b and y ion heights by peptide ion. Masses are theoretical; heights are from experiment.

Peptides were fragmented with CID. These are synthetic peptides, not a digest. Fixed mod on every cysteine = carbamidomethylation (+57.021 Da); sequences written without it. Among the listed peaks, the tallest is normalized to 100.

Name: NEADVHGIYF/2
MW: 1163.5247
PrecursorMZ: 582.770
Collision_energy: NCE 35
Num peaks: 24
166.0863 5 y1
244.0928 17 b2
315.1299 6 b3
318.6606 1 y5++
329.1496 75 y2
362.1565 1 b7++
368.1949 2 y6++
418.6985 3 b8++
425.7083 8 y7++
430.1569 5 b4
442.2336 7 y3
461.2269 4 y8++
500.2302 78 b9++
525.7482 3 y9++
529.2253 5 b5
636.3140 5 y5
666.2842 3 b6
723.3057 2 b7
735.3824 5 y6
836.3897 100 b8
850.4094 13 y7
921.4465 39 y8
999.4531 31 b9
1050.4891 2 y9

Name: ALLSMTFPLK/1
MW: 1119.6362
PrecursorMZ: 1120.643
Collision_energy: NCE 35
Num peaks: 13
357.2496 89 y3
385.2445 12 b4
504.3181 100 y4
516.2850 10 b5
605.3657 90 y5
617.3327 17 b6
736.4062 47 y6
764.4011 24 b7
823.4382 54 y7
861.4539 4 b8
936.5223 41 y8
974.5380 14 b9
1049.6063 2 y9

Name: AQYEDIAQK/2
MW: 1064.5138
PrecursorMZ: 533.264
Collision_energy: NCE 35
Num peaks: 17
200.1030 24 b2
275.1714 2 y2
346.2085 6 y3
352.1847 1 y6++
363.1663 7 b3
433.7163 3 y7++
459.2926 3 y4
492.2089 3 b4
497.7456 3 y8++
574.3195 7 y5
607.2358 2 b5
703.3621 20 y6
720.3199 4 b6
791.3570 2 b7
866.4254 100 y7
919.4156 5 b8
994.4840 1 y8

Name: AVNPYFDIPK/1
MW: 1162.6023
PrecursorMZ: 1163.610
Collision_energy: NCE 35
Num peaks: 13
357.2496 5 y3
382.2085 1 b4
472.2766 9 y4
545.2719 3 b5
619.3450 16 y5
692.3402 9 b6
782.4083 1 y6
807.3672 33 b7
879.4611 38 y7
920.4512 100 b8
993.5040 15 y8
1017.5040 2 b9
1092.5724 1 y9

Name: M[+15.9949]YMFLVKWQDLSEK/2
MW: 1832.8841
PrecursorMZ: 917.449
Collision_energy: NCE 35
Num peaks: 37
276.1554 2 y2
311.1060 11 b2
363.1874 17 y3
442.1465 36 b3
453.2218 1 y7++
465.2348 1 b7++
476.2715 48 y4
517.2693 1 y8++
558.2745 4 b8++
566.8035 1 y9++
589.2149 11 b4
591.2985 19 y5
622.3038 1 b9++
623.3455 3 y10++
679.8172 2 b10++
696.8797 10 y11++
702.2990 30 b5
719.3570 20 y6
736.3593 2 b11++
762.4000 25 y12++
801.3674 35 b6
843.9316 6 y13++
844.3965 7 b13++
905.4363 95 y7
929.4623 2 b7
1033.5312 100 y8
1115.5416 14 b8
1132.5997 66 y9
1243.6002 8 b9
1245.6837 45 y10
1358.6272 33 b10
1392.7522 36 y11
1471.7112 8 b11
1523.7926 8 y12
1558.7433 3 b12
1686.8560 1 y13
1687.7859 5 b13

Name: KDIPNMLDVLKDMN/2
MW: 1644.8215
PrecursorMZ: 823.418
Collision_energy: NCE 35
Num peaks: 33
244.1292 4 b2
264.1013 3 y2
357.2133 21 b3
379.1282 4 y3
454.2660 4 b4
464.2339 2 b8++
474.2469 3 y8++
507.2231 17 y4
568.3090 5 b5
570.3101 5 b10++
620.3073 15 y5
634.3575 8 b11++
645.3151 14 y11++
691.8710 45 b12++
699.3494 15 b6
701.8571 24 y12++
719.3756 52 y6
757.3913 100 b13++
759.3705 19 y13++
812.4335 18 b7
834.4026 9 y7
927.4604 37 b8
947.4866 9 y8
1026.5288 23 b9
1078.5271 4 y9
1139.6129 33 b10
1192.5701 4 y10
1267.7079 12 b11
1289.6228 30 y11
1382.7349 5 b12
1402.7069 10 y12
1513.7753 2 b13
1517.7339 5 y13